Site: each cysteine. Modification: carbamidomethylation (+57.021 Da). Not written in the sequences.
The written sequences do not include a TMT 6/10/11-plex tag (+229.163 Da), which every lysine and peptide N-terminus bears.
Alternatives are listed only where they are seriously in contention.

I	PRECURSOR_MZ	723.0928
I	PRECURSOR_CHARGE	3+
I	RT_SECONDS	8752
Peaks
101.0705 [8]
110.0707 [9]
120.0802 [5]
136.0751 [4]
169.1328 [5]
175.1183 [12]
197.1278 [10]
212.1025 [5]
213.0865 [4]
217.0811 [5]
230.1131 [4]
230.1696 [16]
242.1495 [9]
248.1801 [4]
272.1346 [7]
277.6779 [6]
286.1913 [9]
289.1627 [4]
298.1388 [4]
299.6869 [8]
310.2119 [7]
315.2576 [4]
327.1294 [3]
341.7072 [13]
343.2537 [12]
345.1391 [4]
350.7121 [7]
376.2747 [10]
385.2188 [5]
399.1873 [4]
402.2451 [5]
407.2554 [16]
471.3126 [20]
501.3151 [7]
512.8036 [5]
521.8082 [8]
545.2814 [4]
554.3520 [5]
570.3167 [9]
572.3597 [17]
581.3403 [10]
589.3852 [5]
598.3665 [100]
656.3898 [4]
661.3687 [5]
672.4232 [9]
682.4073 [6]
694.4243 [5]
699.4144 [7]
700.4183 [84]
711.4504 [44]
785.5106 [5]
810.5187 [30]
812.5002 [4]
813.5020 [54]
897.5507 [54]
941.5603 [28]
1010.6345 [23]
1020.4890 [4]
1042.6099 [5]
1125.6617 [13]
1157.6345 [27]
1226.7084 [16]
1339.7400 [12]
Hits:
1) IQTQLQTDLSVIPVINR (prob. 0.99)
Mods: only the fixed ones
Molecular formula: C93[13C]4H168N25[15N]O29
Error: -0.4 ppm
Explained intensity: 83%
Backbone bonds with an ion: 16 of 16
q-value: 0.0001
From protein: Aminopeptidase N (ANPEP, P79171)
Residues the ladder does not order: none
Peak annotations:
175.1183	y1
289.1627	y2
402.2451	y3
501.3151	y4
598.3665	y5
299.6869	y5^2+
711.4504	y6
810.5187	y7
897.5507	y8
1010.6345	y9
1125.6617	y10
1226.7084	y11
343.2537	b1
471.3126	b2
572.3597	b3
700.4183	b4
813.5020	b5
941.5603	b6
1042.6099	b7
1157.6345	b8
272.1346	y2-NH3
385.2188	y3-NH3
581.3403	y5-NH3
694.4243	y6-NH3
554.3520	b3-H2O
682.4073	b4-H2O
1339.7400	b10-H2O
315.2576	a1
672.4232	a4
785.5106	a5
169.1328	internal-PV-CO
197.1278	internal-PV
212.1025	internal-QT-H2O
217.0811	internal-TD
230.1131	internal-QT
242.1495	internal-QL
310.2119	internal-VIP
327.1294	internal-QTD-H2O
345.1391	internal-QTD
101.0705	Imm-Q
230.1696	whole tag

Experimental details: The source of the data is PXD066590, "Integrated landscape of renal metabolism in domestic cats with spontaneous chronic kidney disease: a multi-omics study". Species sampled: Felis catus. Conditions of this sample: material: kidney medulla. Peptides were generated by digestion with trypsin. MS instrument: Orbitrap Fusion Lumos.